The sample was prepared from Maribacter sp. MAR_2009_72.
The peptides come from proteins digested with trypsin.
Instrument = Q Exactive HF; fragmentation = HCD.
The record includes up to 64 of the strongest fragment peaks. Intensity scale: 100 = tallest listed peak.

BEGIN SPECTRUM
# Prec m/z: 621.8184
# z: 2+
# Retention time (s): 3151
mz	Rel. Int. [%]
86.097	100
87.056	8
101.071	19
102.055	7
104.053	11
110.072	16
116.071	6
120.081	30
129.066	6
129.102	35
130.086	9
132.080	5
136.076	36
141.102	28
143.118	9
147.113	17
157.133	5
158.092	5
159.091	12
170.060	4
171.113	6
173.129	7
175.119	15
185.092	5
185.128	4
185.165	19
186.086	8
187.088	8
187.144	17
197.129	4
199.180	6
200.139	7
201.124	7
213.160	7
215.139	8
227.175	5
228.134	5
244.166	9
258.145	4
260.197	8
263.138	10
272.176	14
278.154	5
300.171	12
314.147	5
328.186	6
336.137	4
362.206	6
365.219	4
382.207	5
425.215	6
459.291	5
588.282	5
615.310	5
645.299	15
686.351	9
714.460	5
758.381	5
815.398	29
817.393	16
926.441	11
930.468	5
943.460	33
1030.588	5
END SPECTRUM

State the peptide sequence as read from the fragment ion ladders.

The 2+ precursor at m/z 621.8184 corresponds to a neutral mass of 1241.622 Da.

y ladder as read from the C-terminus, with water plus a proton (19.018) as the base:
y1 175.119: +156.101 = R
y3 425.215: +250.096 = perhaps C + F, or S + Y (order unknown)
y4 588.282: +163.067 = Y
y5 645.299: +57.017 = G
y6 758.381: +113.082 = L/I
y7 815.398: +57.017 = G
y8 943.460: +128.062 = Q
Delta mass, final y ion to intact peptide (MH+): 299.17 = perhaps L/I + W (order unknown)

Combined: [gap 299.17]QGLGY[gap 250.096]R. These steps give only the mass of each gap. Any L could be I.

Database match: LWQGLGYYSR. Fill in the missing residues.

- LW: calculated 299.163, observed 299.17
- YS: calculated 250.095, observed 250.096
The whole peptide comes to 1241.619 Da, against 1241.622 measured.

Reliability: 0.99
Matched peaks: y1 175.119, y3 425.215, y4 588.282, y5 645.299, y6 758.381, y7 815.398, y8 943.460, b2 300.171, y1-17 158.092, y5-18(2+) 314.147, y8-17 926.441, a2 272.176, int. GL-28 143.118, int. GL 171.113, int. QG 186.086, int. GLG 228.134, L/I immonium 86.097, Q immonium 101.071, Y immonium 136.076, W immonium 159.091